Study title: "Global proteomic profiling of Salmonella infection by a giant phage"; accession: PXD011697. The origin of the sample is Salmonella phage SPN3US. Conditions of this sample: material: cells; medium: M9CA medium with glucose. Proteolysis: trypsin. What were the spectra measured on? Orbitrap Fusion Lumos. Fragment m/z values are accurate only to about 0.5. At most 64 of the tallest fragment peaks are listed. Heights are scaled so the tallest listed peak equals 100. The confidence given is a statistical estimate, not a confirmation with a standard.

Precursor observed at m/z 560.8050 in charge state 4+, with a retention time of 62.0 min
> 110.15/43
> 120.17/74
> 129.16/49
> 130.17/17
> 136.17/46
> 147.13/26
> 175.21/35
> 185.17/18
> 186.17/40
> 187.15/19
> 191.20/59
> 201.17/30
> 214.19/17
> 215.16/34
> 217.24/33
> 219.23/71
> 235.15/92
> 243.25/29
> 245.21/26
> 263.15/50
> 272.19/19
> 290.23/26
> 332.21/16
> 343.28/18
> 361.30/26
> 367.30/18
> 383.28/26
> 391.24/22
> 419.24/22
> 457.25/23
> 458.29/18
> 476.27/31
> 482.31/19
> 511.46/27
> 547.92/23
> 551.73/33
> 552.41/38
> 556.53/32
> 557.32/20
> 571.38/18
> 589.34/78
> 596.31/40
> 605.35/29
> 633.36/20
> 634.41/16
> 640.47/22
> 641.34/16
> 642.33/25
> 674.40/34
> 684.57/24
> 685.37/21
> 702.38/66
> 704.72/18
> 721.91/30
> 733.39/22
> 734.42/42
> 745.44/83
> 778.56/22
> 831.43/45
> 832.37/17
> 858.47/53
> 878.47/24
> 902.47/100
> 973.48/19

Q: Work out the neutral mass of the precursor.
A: 2239.191 Da, which is the difference m/z − 1.00728 multiplied by 4.

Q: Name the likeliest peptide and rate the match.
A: KADEIQIYK[Carbamidomethyl]YVVHNVAHR
Estimated confidence: 0.90

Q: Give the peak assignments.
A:
* 136.17 = imm. Y
* 110.15 = imm. H
* 596.31 = y5
* 175.21 = y1
* 556.53 = parent-18^4+
* 721.91 = y11^2+
* 383.28 = y3
* 547.92 = y9^2+
* 640.47 = y10^2+
* 733.39 = y6
* 778.56 = y12^2+
* 482.31 = y4
* 367.30 = y6^2+
* 704.72 = b11^2+ or y17^3+
* 343.28 = b6^2+

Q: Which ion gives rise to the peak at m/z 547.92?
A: That peak, m/z 547.92, is y9^2+: the last 9 residues (YVVHNVAHR), charge 2+.

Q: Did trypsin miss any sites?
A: Cleavage did not occur after K1; the total is 1.